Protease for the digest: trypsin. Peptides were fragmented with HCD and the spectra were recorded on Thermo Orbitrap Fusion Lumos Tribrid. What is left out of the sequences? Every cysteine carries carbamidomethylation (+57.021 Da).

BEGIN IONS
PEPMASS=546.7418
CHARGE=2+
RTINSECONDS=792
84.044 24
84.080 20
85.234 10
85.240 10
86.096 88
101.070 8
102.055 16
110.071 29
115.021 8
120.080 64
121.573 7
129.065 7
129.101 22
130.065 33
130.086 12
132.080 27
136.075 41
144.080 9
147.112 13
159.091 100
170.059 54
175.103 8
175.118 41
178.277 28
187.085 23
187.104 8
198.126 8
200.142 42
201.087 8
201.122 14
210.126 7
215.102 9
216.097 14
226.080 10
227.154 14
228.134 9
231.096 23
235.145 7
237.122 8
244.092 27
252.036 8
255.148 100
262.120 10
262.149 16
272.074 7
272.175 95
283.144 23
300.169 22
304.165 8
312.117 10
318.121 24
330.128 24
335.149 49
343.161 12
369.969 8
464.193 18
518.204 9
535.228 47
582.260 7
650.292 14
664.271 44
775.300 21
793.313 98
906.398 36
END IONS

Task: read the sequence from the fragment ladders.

The precursor m/z of 546.7418 at charge 2+ translates to a neutral mass of 1091.469 Da.

y-ion series, C-terminus onward, starting at 19.018 (water plus a proton):
y1 175.118: +156.100 = R
y2 335.149: +160.031 = C(+57.02)
y3 464.193: +129.044 = E
y4 535.228: +71.035 = A
y5 664.271: +129.043 = E
y6 793.313: +129.042 = E
y7 906.398: +113.085 = L/I
How far from the last y ion to MH+? 186.08 = W

The sequence assigned to this spectrum is WLEEAECR, and its computed mass is 1091.471 Da. These steps cannot tell L from I.

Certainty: 0.99
Peak assignments: 84.044 = imm(E-18), 86.096 = imm(L/I), 102.055 = imm(E), 159.091 = imm(W), 175.118 = y1, 201.087 = internal EA, 272.175 = a2, 300.169 = b2, 312.117 = internal EEA-18, 318.121 = y2-17, 330.128 = internal EEA, 335.149 = y2, 464.193 = y3, 518.204 = y4-17, 535.228 = y4, 664.271 = y5, 775.300 = y6-18, 793.313 = y6, 906.398 = y7